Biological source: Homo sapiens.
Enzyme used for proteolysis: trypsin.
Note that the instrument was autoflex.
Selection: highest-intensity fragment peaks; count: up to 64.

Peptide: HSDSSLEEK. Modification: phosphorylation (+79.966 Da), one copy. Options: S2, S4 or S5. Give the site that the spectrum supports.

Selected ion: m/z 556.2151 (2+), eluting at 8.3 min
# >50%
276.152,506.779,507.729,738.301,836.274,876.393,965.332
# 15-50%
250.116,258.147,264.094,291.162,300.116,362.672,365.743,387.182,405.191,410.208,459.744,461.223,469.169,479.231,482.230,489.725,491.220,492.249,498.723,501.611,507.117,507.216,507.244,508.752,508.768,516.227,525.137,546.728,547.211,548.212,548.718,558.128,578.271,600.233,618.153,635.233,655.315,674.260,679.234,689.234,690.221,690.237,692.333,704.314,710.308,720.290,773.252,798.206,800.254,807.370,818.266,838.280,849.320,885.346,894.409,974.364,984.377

Position of the modification: S2. Written out: HS[+79.9663]DSSLEEK. When tested against y6+ at 692.333 and y7+ at 807.370, the placement at S2 holds and the placement at S4 does not. Localization to S2 is in line with b4+ at 507.117, y6+ at 692.333 and y7+ at 807.370; localization to S5 is not.

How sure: secure, 99%
What each peak is: 258.147 y2-H2O+; 276.152 y2+; 387.182 y3-H2O+; 405.191 y3+; 507.117 b4+; 507.216 prec-H3PO4++; 547.211 prec-H2O++; 689.234 b6-H2O+; 692.333 y6+; 738.301 b7-H3PO4+; 807.370 y7+; 818.266 b7-H2O+; 836.274 b7+; 876.393 y8-H3PO4+; 965.332 b8+; 974.364 y8+